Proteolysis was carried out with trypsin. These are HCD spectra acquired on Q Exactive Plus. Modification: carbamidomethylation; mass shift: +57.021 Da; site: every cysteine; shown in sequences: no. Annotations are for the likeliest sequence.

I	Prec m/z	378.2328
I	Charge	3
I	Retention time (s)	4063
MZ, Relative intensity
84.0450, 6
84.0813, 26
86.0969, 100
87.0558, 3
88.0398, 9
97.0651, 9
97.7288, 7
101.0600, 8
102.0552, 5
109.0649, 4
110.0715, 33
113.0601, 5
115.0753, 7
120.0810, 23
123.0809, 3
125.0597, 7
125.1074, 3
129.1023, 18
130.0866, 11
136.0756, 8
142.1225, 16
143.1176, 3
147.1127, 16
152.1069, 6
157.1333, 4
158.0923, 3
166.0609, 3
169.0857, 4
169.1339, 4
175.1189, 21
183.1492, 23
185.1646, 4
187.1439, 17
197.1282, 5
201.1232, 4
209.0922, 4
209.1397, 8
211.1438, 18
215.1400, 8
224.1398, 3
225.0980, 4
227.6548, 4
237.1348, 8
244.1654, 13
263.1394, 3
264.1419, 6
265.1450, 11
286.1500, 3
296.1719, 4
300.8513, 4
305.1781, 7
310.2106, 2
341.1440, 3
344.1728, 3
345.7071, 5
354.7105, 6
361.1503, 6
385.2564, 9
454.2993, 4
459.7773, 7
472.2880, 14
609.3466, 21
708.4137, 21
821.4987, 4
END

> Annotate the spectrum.
imm(L/I) (86.0969), imm(H) (110.0715), y(1)-NH3 (158.0923), y(1) (175.1189), internal-PI-CO (183.1492), a(2) (187.1439), b(2)-H2O (197.1282), internal-VH-CO (209.1397), internal-PI (211.1438), b(2) (215.1400), internal-HS (225.0980), internal-VH (237.1348), y(5)-H2O++ (296.1719), y(5)++ (305.1781), internal-PIV (310.2106), y(6)-H2O++ (345.7071), y(6)++ (354.7105), y(3) (385.2564), y(8)++ (459.7773), y(4) (472.2880), y(5) (609.3466), y(6) (708.4137), y(7) (821.4987)

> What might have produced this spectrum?
1. LTPIVHSPLR	0.99

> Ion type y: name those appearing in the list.
y1, y3, y4, y5, y6, y7 and y8.

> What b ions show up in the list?
b2.

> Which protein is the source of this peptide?
Apoptosis-stimulating of p53 protein 1 (Ppp1r13b, Q62415), residues 673 to 682.